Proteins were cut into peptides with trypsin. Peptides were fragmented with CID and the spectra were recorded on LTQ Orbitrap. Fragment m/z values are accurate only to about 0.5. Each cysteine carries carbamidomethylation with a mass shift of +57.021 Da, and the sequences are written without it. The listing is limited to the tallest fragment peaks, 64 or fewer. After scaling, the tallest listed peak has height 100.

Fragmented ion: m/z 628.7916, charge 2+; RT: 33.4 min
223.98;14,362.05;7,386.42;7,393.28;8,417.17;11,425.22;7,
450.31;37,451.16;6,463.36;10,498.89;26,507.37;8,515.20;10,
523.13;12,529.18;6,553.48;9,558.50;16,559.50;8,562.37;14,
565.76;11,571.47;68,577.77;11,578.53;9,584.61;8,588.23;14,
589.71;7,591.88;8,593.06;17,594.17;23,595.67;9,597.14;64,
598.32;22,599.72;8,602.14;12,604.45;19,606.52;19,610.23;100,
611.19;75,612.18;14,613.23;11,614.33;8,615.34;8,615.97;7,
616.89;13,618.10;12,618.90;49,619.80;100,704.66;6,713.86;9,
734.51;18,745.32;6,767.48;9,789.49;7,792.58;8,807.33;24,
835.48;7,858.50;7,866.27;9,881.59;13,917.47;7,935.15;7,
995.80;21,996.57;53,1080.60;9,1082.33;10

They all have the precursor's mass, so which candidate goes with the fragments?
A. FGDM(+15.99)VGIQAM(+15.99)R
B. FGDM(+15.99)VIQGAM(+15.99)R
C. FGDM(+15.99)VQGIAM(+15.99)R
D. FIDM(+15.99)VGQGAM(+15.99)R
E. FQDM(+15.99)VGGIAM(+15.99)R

D; FIDM(+15.99)VGQGAM(+15.99)R. Matched b and y ion counts: 4 for A, 7 for B, 4 for C, 11 for D and 4 for E.

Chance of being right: 99%
What each peak is: 393.28 [y3], 450.31 [y4], 451.16 [y4 iso1], 498.89 [y9^2], 604.45 [b5-18], 619.80 [prec-18^2], 734.51 [y7], 789.49 [b7-18], 881.59 [y8], 917.47 [b9-18], 996.57 [y9]